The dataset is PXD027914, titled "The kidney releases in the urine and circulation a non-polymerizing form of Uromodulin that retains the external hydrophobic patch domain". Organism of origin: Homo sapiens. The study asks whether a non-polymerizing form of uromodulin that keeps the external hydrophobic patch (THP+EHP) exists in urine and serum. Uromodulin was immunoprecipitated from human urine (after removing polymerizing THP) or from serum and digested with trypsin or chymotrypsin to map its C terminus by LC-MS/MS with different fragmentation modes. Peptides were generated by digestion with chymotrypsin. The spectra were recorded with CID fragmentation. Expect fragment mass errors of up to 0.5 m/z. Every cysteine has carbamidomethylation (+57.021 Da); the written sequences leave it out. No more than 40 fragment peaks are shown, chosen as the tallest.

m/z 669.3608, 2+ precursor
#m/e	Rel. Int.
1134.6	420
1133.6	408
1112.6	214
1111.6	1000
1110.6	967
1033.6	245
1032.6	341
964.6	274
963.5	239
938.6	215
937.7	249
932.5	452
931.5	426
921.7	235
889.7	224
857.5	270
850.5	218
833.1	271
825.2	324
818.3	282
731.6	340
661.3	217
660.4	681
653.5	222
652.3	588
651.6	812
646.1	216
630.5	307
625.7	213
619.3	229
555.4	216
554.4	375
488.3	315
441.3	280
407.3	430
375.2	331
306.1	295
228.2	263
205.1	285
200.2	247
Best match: NIFLKDSITTW
Match confidence: 99%
PTMs: none; Formula: C63H96N14O18; Calculated monoisotopic mass: 1336.7027 Da; Explained intensity: 42%; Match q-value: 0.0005; Protein: Complement C3 (C3, P01024); Precursor neutral mass: 1336.707 Da; Peptide ends: one end was not made by the enzyme
Peak labels: 200.2 a2 | 205.1 y1 | 228.2 b2 | 306.1 y2 | 375.2 b3 | 407.3 y3 | 488.3 b4 | 660.4 precursor-H2O²⁺ | 818.3 b7 | 850.5 y7 | 931.5 b8 | 963.5 y8 | 1032.6 b9 | 1033.6 b9+i | 1110.6 y9 | 1133.6 b10